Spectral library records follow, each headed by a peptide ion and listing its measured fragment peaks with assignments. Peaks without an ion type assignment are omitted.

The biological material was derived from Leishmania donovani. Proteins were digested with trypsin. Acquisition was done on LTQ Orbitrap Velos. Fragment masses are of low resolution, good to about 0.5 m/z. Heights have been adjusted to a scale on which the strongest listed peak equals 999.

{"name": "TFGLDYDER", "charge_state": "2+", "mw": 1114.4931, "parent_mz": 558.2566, "peakList": [[221.1, 472, "a2"], [249.0, 262, "b2"], [304.2, 120, "y2"], [306.2, 187, "b3"], [391.2, 111, "a4"], [419.2, 129, "y3 or b4"], [582.3, 132, "y4"], [697.3, 522, "y5"], [810.5, 123, "y6"], [812.3, 55, "b7"], [867.3, 999, "y7"]]}
Match probability: 99%

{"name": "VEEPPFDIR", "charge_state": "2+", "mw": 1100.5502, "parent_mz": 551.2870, "peakList": [[175.2, 49, "y1"], [201.0, 200, "a2"], [229.0, 444, "b2"], [270.2, 41, "y2-18"], [288.1, 233, "y2"], [324.2, 54, "y5(2+)"], [358.1, 305, "b3"], [372.8, 56, "y6(2+)"], [403.2, 74, "y3"], [647.4, 156, "y5"], [744.3, 999, "y6"], [814.3, 110, "b7"], [855.4, 65, "y7-18"], [873.4, 460, "y7"]]}
Match probability: 99%

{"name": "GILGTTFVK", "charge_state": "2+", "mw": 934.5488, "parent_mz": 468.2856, "peakList": [[143.1, 327, "a2"], [147.1, 70, "y1"], [171.1, 446, "b2"], [229.1, 80, "y2-17"], [246.1, 60, "y2"], [284.2, 248, "b3"], [313.2, 68, "a4"], [374.3, 62, "y7-18(2+)"], [376.1, 76, "y3-17"], [383.3, 80, "y7(2+)"], [424.3, 60, "b5-18"], [494.4, 125, "y4"], [543.4, 56, "b6"], [595.3, 165, "y5"], [634.4, 123, "y6-18"], [652.4, 821, "y6"], [765.4, 999, "y7"], [766.4, 75, "y7 13C"], [771.5, 66, "b8-18"], [789.4, 146, "b8"]]}
Match probability: 99%

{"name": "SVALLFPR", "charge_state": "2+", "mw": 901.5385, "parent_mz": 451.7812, "peakList": [[159.0, 390, "a2"], [175.0, 71, "y1"], [187.0, 368, "b2"], [258.2, 235, "b3"], [272.2, 237, "y2"], [323.3, 67, "y5(2+)"], [353.2, 222, "b4-18"], [359.0, 103, "y6(2+)"], [371.2, 353, "b4"], [402.2, 100, "y3-17"], [419.2, 999, "y3"], [466.2, 366, "b5-18"], [484.4, 422, "b5"], [532.3, 635, "y4"], [631.4, 112, "b6"], [645.5, 252, "y5"], [716.4, 678, "y6"], [717.5, 61, "y6 13C"]]}
Match probability: 99%